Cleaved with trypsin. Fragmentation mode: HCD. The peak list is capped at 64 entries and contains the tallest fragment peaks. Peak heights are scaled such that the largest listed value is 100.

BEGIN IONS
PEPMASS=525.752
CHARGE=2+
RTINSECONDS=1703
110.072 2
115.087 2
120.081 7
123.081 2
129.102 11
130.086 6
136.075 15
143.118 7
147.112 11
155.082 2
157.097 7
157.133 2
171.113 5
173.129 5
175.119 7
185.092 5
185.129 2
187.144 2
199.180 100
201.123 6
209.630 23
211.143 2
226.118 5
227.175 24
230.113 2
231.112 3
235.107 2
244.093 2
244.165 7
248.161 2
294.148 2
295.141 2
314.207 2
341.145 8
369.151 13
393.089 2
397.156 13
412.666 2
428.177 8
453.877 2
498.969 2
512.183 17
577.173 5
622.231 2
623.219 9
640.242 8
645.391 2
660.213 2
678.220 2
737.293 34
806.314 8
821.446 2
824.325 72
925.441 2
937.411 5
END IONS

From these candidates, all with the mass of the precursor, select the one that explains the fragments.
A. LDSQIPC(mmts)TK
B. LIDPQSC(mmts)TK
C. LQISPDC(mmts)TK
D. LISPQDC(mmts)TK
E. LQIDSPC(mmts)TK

Choose D, LISPQDC(mmts)TK.

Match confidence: 99%
Assignments:
y1: 147.11
y2: 248.16
y3: 397.16
y4: 512.18
y5: 640.24
y6: 737.29
y6²⁺: 369.15
y7: 824.33
y7²⁺: 412.67
y8: 937.41
b2: 227.18
b3: 314.21
y1-H2O: 129.10
y1-NH3: 130.09
y5-H2O: 622.23
y5-NH3: 623.22
y7-H2O: 806.31
a2: 199.18
int. SP-CO: 157.10
int. IS-CO: 173.13
int. SP: 185.09
int. IS: 201.12
int. PQ: 226.12
int. QD: 244.09
int. PQD: 341.15
int. QDC(mmts): 393.09
int. SPQD: 428.18